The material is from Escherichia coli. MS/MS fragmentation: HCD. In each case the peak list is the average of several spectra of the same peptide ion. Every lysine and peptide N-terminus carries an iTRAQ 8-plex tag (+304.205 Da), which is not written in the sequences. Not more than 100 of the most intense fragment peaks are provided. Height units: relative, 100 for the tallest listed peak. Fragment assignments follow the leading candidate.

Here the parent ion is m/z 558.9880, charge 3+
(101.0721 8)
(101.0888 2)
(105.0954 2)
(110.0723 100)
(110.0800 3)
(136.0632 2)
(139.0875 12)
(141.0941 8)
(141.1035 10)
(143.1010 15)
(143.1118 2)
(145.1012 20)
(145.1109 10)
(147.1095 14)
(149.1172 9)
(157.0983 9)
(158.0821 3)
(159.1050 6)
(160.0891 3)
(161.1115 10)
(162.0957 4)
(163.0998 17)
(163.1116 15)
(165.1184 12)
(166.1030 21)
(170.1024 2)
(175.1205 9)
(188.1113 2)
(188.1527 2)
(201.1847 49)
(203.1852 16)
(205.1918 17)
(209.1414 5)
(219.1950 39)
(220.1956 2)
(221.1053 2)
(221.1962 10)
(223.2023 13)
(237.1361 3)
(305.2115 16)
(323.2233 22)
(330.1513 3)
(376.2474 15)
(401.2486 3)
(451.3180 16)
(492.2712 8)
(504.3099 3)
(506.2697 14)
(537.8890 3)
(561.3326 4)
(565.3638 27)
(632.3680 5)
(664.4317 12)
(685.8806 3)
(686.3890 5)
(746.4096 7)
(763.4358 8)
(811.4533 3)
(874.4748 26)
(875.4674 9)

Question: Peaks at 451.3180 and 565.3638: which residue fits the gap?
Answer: Peak-to-peak difference 114.0458; matches asparagine (N), residue mass 114.0429.

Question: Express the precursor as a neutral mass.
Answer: Take the m/z, subtract 1.00728, multiply what remains by 3, and you get 1673.942 Da.

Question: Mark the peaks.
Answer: 451.3180 is y1 +K | 565.3638 is y2 +N | 664.4317 is y3 +V | 401.2486 is y4(2+) +H | 376.2474 is b1 +A | 504.3099 is b2 +Q | 561.3326 is b3 +G | 632.3680 is b4 +A | 746.4096 is b6 +GG | 874.4748 is b7 +Q | 506.2697 is b8(2+) +H | 101.0721 is Imm-Q | 110.0723 is Imm-H | 305.2115 is tag ion | 875.4674 is b7 iso1

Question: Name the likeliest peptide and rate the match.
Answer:
#1 AQGAGGQHVNK	99%

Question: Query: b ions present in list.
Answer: b1, b2, b3, b4, b6, b7 and b8.

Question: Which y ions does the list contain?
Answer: y1, y2, y3 and y4.

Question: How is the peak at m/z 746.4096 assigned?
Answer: The signal at m/z 746.4096 is annotated b6: the first 6 residues (AQGAGG), charge 1+.

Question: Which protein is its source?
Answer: Peptidyl-tRNA hydrolase ArfB (arfB, P40711), residues 22 to 32.